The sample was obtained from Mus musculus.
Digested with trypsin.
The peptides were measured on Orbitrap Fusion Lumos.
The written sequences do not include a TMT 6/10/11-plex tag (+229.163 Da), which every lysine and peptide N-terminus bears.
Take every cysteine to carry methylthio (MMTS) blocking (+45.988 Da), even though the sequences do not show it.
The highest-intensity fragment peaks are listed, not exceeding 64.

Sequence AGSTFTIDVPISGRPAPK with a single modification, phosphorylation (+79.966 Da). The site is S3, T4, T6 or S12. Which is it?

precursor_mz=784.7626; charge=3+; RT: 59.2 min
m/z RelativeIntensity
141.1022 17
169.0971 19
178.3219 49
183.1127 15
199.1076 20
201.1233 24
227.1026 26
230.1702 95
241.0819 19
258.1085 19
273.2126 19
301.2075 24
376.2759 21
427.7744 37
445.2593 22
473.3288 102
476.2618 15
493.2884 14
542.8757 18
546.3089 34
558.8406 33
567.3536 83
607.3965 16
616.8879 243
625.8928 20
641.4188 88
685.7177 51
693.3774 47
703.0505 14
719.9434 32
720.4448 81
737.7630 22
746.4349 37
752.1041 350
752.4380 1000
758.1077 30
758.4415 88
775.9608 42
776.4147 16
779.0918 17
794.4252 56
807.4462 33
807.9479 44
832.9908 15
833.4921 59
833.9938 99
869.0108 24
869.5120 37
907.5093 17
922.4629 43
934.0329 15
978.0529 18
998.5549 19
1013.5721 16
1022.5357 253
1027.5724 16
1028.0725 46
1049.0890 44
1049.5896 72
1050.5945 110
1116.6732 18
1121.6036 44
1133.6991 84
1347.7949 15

The modification sits at S12, so the peptide is AGSTFTIDVPIS(+79.97)GRPAPK. The modification must be on S12, not on T6, to fit b6 at 794.4252, b8 at 1022.5357 and b9 at 1121.6036. Take b5 at 693.3774, b6 at 794.4252 and b8 at 1022.5357: this evidence fits S12 and not T4. The ion evidence from b5 at 693.3774, b6 at 794.4252 and b8 at 1022.5357 matches a modified S12 and not a modification on S3.

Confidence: 0.99
Identified fragments:
mz,ion
376.28,y1
473.33,y2
641.42,y4
427.77,y6²⁺
301.21,b1
445.26,b3
546.31,b4
693.38,b5
794.43,b6
907.51,b7
1022.54,b8
1121.60,b9
1133.70,y9-H3PO4
567.35,y9-H3PO4²⁺
616.89,y10-H3PO4²⁺
1347.79,y11-H3PO4
776.41,b6-H2O
807.45,b14-H3PO4²⁺
273.21,a1
752.10,prec-H3PO4³⁺
779.09,prec-NH3³⁺
230.17,tag ion
807.95,b14-H3PO4²⁺ iso1